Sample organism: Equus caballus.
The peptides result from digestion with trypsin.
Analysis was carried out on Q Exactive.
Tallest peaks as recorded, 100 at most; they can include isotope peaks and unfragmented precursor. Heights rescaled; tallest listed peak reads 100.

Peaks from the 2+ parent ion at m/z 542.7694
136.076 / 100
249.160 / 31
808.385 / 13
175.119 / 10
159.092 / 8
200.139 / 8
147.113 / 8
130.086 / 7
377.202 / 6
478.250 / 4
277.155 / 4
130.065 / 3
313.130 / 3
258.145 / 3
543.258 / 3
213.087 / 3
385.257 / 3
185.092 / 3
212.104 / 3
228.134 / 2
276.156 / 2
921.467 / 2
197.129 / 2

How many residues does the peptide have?
9 amino acid residues.

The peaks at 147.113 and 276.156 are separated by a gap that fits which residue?
The spacing comes out at 129.043. That corresponds to glutamate (E), residue mass 129.043.

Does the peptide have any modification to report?
No, there is none to report.

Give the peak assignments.
| m/z | ion |
|---|---|
| 130.086 | y1-NH3 |
| 136.076 | Y immonium |
| 147.113 | y1 |
| 159.092 | W immonium |
| 249.160 | a2 |
| 258.145 | y2-H2O |
| 276.156 | y2 |
| 277.155 | b2 |
| 377.202 | y3 |
| 478.250 | y4 |
| 808.385 | y7 |
| 921.467 | y8 |

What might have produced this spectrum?
YLGSWTTEK 99%

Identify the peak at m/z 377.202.
That's y3 at m/z 377.202, in other words the last 3 residues (TEK), charge 1+.

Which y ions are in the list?
y1, y2, y3, y4, y7 and y8.

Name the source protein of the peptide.
Golgi associated, gamma adaptin ear containing, ARF binding protein 2 (GGA2, A0A9L0R6L1), residues 176 to 184.

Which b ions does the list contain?
b2.